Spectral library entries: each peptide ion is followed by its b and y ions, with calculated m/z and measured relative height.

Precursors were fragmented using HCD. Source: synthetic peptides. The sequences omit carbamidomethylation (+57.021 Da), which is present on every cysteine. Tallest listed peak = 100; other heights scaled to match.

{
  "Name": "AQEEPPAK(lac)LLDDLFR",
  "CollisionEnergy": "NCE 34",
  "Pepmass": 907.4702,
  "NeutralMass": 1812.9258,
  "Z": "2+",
  "peaks": [[175.119, 11, "y1"], [200.103, 47, "b2"], [322.187, 4, "y2"], [329.146, 24, "b3"], [435.271, 25, "y3"], [458.188, 4, "b4"], [546.308, 1, "y8++"], [550.298, 24, "y4"], [555.241, 1, "b5"], [630.353, 19, "y10++"], [665.325, 11, "y5"], [678.880, 100, "y11++"], [723.331, 1, "b7"], [778.409, 18, "y6"], [820.414, 1, "b14++"], [891.493, 24, "y7"], [1091.609, 15, "y8"], [1162.647, 13, "y9"], [1259.699, 41, "y10"], [1356.752, 96, "y11"], [1485.795, 8, "y12"], [1614.837, 9, "y13"]]
}

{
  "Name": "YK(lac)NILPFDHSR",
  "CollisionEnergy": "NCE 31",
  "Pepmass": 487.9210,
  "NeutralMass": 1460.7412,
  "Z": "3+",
  "peaks": [[175.119, 8, "y1"], [200.109, 3, "y3++"], [257.622, 2, "y4++"], [262.151, 6, "y2"], [331.156, 2, "y5++"], [352.703, 1, "b5++"], [364.187, 31, "b2"], [379.683, 42, "y6++"], [399.210, 31, "y3"], [436.225, 7, "y7++"], [478.230, 46, "b3"], [492.767, 1, "y8++"], [514.237, 16, "y4"], [532.277, 1, "b8++"], [549.788, 1, "y9++"], [591.314, 30, "b4"], [644.322, 1, "b10++"], [649.846, 1, "y10++"], [661.305, 24, "y5"], [704.398, 4, "b5"], [758.358, 100, "y6"], [801.451, 1, "b6"], [871.442, 14, "y7"], [984.526, 1, "y8"], [1098.569, 1, "y9"]]
}

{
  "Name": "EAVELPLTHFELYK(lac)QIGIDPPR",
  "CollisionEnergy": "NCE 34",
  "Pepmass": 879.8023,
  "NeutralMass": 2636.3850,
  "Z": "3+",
  "peaks": [[175.119, 12, "y1"], [201.087, 14, "b2"], [272.172, 2, "y2"], [299.171, 1, "y5++"], [300.155, 6, "b3"], [369.224, 100, "y3"], [429.198, 5, "b4"], [484.251, 3, "y4"], [542.282, 1, "b5"], [597.336, 2, "y5"], [654.357, 16, "y6"], [767.441, 9, "y7"], [853.467, 1, "b8"], [892.970, 1, "y14++"], [895.500, 7, "y8"], [943.494, 1, "y15++"], [990.525, 1, "b9"], [1048.562, 4, "y17++"], [1095.616, 4, "y9"], [1105.104, 1, "y18++"], [1137.594, 1, "b10"], [1169.626, 1, "y19++"], [1183.618, 1, "b20++"], [1258.679, 3, "y10"], [1266.636, 2, "b11"], [1371.763, 2, "y11"], [1379.721, 3, "b12"], [1500.806, 4, "y12"], [1542.784, 4, "b13"], [1647.874, 3, "y13"], [1742.900, 1, "b14"], [1784.933, 1, "y14"]]
}

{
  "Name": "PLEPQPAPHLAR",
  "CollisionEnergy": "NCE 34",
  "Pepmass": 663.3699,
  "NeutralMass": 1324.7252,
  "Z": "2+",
  "peaks": [[175.119, 23, "y1"], [211.144, 37, "b2"], [246.156, 7, "y2"], [340.187, 28, "b3"], [359.240, 4, "y3"], [381.224, 5, "y7++"], [437.239, 4, "b4"], [493.780, 6, "y9++"], [496.299, 2, "y4"], [565.298, 2, "b5"], [593.352, 16, "y5"], [664.389, 26, "y6"], [761.442, 76, "y7"], [830.441, 2, "b8"], [889.500, 5, "y8"], [986.553, 100, "y9"], [1115.596, 12, "y10"], [1228.680, 4, "y11"]]
}

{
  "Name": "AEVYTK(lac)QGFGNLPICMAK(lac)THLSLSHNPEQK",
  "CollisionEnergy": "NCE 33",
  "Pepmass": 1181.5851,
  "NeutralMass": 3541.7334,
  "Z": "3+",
  "peaks": [[201.087, 99, "b2"], [275.171, 26, "y2"], [300.155, 70, "b3"], [463.219, 21, "b4"], [501.267, 100, "y4"], [615.310, 41, "y5"], [839.401, 25, "y7"], [1039.517, 28, "y9"], [1152.601, 29, "y10"], [1289.660, 42, "y11"], [1390.707, 24, "y12"], [1590.816, 28, "b14"], [1590.823, 28, "y13"]]
}

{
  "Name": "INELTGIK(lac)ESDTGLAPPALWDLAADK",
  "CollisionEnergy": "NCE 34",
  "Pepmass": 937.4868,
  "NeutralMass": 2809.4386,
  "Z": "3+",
  "peaks": [[147.113, 19, "y1"], [228.134, 16, "b2"], [262.140, 17, "y2"], [333.177, 11, "y3"], [357.177, 30, "b3"], [404.214, 7, "y4"], [470.261, 6, "b4"], [517.298, 9, "y5"], [550.293, 8, "y10++"], [571.309, 5, "b5"], [598.819, 62, "y11++"], [628.330, 10, "b6"], [632.325, 9, "y6"], [634.338, 4, "y12++"], [741.414, 4, "b7"], [818.404, 13, "y7"], [931.488, 13, "y8"], [1002.525, 12, "y9"], [1099.578, 32, "y10"], [1196.631, 100, "y11"], [1267.668, 17, "y12"], [1430.701, 5, "b13"]]
}